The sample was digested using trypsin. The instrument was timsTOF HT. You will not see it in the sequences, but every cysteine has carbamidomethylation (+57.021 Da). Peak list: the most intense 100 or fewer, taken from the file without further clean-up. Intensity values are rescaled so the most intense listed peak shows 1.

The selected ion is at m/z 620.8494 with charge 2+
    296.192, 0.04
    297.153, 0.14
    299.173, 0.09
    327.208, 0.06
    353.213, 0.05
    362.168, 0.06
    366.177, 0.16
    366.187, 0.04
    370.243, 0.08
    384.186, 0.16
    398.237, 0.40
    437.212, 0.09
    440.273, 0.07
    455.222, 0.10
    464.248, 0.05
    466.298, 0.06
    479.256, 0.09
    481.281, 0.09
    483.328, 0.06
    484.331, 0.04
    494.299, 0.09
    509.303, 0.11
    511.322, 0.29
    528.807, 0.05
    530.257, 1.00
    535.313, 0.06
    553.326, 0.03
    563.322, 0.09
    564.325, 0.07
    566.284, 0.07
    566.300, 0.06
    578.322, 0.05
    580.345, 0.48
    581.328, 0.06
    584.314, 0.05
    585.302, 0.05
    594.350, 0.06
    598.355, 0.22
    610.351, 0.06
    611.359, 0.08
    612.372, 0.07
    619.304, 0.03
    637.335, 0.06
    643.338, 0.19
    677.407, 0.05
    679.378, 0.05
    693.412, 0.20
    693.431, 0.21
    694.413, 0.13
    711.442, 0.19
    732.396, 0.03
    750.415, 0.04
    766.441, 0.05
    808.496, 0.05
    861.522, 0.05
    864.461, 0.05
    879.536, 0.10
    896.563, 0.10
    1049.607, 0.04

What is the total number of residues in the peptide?
Residues: 13.

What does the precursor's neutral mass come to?
1239.684 Da, obtained as 2 × (m/z − 1.00728).

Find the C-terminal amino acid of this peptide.
That is glycine (G).

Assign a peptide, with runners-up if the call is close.
IVNAISLPAQSAG, near certain, 99%

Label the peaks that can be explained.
{"297.15": "internal PAQ", "299.17": "internal NAI", "327.21": "b3", "362.17": "y4", "370.24": "a4", "384.19": "internal PAQS", "398.24": "b4", "455.22": "internal PAQSA", "483.33": "a5", "494.30": "b5-NH3", "511.32": "b5", "530.26": "y6", "580.35": "b6-H2O", "581.33": "b6-NH3", "598.36": "b6", "643.34": "y7", "693.43": "b7-H2O", "711.44": "b7", "808.50": "b8", "861.52": "b9-H2O", "879.54": "b9"}

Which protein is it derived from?
Virion protein (A0A6M4B7P5, Pseudomonas phage), residues 186 to 198.